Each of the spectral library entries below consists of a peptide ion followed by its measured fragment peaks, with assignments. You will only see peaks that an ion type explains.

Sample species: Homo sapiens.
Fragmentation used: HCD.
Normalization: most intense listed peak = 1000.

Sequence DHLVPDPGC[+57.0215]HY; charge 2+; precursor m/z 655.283
> 127.086=15 "internal-PG-CO"
> 133.043=19 "imm(C(cam))"
> 155.081=40 "internal-PG"
> 225.097=131 "a2"
> 235.082=90 "b2-H2O"
> 251.149=24 "internal-HL"
> 253.092=1000 "b2"
> 298.096=28 "internal-C[+57.0215]H"
> 315.111=119 "internal-PGC[+57.0215]"
> 319.139=221 "y2"
> 338.181=13 "a3"
> 348.166=92 "b3-H2O"
> 366.176=846 "b3"
> 437.250=23 "a4"
> 447.233=19 "b4-H2O"
> 452.169=139 "internal-PGC[+57.0215]H"
> 465.244=102 "b4"
> 479.171=57 "y3"
> 527.189=39 "internal-PDPGC[+57.0215]"
> 536.191=44 "y4"
> 633.243=663 "y5"
> 664.249=29 "internal-PDPGC[+57.0215]H"
> 677.326=14 "b6"
> 748.265=28 "y6"
> 845.322=124 "y7"
> 944.388=52 "y8"
> 991.424=14 "b9"
Assignment confidence: secure, 99%